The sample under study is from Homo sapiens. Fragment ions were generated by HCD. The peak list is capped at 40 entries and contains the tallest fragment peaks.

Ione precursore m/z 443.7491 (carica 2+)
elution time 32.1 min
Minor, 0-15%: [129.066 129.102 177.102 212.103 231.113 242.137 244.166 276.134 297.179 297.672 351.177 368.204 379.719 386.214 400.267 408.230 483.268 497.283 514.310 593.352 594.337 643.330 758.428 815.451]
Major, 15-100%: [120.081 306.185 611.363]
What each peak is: 244.17 [y2 +PK]; 400.27 [y3 +R]; 514.31 [y4 +N]; 611.36 [y5 +P]; 306.19 [y5(2+)]; 758.43 [y6 +F]; 379.72 [y6(2+)]; 815.45 [y7 +G]; 408.23 [y7(2+)]; 129.07 [b2 +AG]; 276.13 [b3 +F]; 643.33 [b6 +PNR]; 129.10 [y1-H2O]; 497.28 [y4-NH3]; 594.34 [y5-NH3]; 297.67 [y5-NH3(2+)]; 212.10 [int(PN)]; 368.20 [int(PNR)]; 120.08 [immonium F]
Top candidate: AGFPNRPK, secure, 99%
Calculated monoisotopic mass: 885.4821 Da
Mass error: +1.8 ppm
Share of listed intensity explained: 92%
Protein: Ceramide kinase-like protein (CERKL, Q49MI3)
Protein's organism: Homo sapiens
Precursor neutral mass: 885.484 Da